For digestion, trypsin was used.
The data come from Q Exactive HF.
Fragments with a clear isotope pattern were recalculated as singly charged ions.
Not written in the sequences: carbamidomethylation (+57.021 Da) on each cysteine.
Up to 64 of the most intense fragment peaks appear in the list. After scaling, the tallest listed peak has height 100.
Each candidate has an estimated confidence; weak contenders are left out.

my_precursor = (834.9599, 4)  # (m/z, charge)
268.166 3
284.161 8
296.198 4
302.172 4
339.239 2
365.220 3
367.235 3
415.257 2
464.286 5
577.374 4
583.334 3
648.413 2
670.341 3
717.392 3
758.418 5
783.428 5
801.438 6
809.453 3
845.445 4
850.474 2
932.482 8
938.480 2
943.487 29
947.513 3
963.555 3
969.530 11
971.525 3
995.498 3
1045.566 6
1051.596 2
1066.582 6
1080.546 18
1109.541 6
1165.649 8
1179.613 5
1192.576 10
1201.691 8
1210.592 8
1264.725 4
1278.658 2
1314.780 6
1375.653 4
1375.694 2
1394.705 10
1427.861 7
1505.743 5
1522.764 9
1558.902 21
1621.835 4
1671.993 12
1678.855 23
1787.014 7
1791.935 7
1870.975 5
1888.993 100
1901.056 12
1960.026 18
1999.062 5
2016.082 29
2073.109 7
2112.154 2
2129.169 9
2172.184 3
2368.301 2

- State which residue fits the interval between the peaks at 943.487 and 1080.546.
  The spacing comes out at 137.059. That corresponds to histidine (H), residue mass 137.059.

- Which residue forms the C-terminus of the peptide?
  Arginine, R.

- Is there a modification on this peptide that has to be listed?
  No modifications to list.

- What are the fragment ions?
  [(717.39, "y7"), (943.49, "y9"), (1080.55, "y10"), (1179.61, "y11"), (1394.71, "y13"), (1522.76, "y14"), (1621.84, "y15"), (1678.86, "y16"), (1791.94, "y17"), (1888.99, "y18"), (1960.03, "y19"), (2073.11, "y20"), (2172.18, "y21"), (2368.30, "y23"), (302.17, "b3"), (415.26, "b4"), (801.44, "b8"), (969.53, "b10"), (1066.58, "b11"), (1165.65, "b12"), (1264.73, "b13"), (1505.74, "y14-NH3"), (1870.98, "y18-H2O"), (284.16, "b3-H2O"), (670.34, "b7-H2O"), (783.43, "b8-H2O"), (268.17, "int(APV)"), (296.20, "int(PVV)"), (365.22, "int(PAPV)"), (367.24, "int(APVV)"), (464.29, "int(PAPVV)"), (577.37, "int(PAPVVL)")]

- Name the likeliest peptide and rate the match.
  TTVLGSELPAPVVLAPIGVQSQVHPEGELATAR
Probability: 0.99